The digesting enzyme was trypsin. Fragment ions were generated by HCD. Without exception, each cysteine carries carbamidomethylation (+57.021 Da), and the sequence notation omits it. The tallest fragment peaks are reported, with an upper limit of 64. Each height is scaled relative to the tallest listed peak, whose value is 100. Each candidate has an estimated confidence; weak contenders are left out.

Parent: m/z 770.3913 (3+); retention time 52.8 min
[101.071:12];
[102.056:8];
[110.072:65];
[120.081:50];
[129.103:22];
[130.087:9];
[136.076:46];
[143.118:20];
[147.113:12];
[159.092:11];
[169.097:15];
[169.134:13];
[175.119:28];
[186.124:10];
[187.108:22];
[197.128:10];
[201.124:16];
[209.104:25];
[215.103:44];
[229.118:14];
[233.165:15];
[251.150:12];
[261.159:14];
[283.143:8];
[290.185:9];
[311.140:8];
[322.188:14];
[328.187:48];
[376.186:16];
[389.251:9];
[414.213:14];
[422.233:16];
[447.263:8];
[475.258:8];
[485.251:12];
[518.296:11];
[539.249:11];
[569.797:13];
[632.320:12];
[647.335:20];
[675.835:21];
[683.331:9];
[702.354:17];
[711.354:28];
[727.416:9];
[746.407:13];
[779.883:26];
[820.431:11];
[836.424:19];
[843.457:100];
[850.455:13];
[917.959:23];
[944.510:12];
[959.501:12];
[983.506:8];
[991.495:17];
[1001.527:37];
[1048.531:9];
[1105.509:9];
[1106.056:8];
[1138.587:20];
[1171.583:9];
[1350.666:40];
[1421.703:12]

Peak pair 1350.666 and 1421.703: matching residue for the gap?
Observed difference: 71.037. Matching residue: alanine (A). Residue mass: 71.037.

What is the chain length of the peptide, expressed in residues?
The peptide is 20 residues long.

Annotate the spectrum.
175.119 is y1, 389.251 is y3, 518.296 is y4, 647.335 is y5, 746.407 is y6, 843.457 is y7, 422.233 is y7(2+), 1001.527 is y9, 1138.587 is y10, 569.797 is y10(2+), 1350.666 is y12, 675.835 is y12(2+), 1421.703 is y13, 711.354 is y13(2+), 779.883 is y14(2+), 836.424 is y15(2+), 917.959 is y16(2+), 991.495 is y17(2+), 215.103 is b2, 328.187 is b3, 475.258 is b4, 959.501 is b8, 1171.583 is b10, 186.124 is y3-H2O(2+), 702.354 is y13-H2O(2+), 187.108 is a2, 447.263 is a4, 169.097 is internal AP, 169.134 is internal PV-CO, 197.128 is internal PV, 201.124 is internal DL-CO, 209.104 is internal HA, 229.118 is internal DL, 233.165 is internal LF-CO, 251.150 is internal LH, 261.159 is internal LF, 283.143 is internal FY-CO, 311.140 is internal FY, 322.188 is internal LHA, 376.186 is internal DLF, 414.213 is internal YLH, 485.251 is internal YLHA, 539.249 is internal DLFY, 102.056 is immonium E, 110.072 is immonium H, 120.081 is immonium F, 136.076 is immonium Y

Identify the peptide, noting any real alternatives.
VDLFYLHAPDHSAPVEETLR [99%]

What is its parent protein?
Aflatoxin B1 aldehyde reductase member 4 (AKR7L, Q8NHP1, Homo sapiens), residues 107 to 126.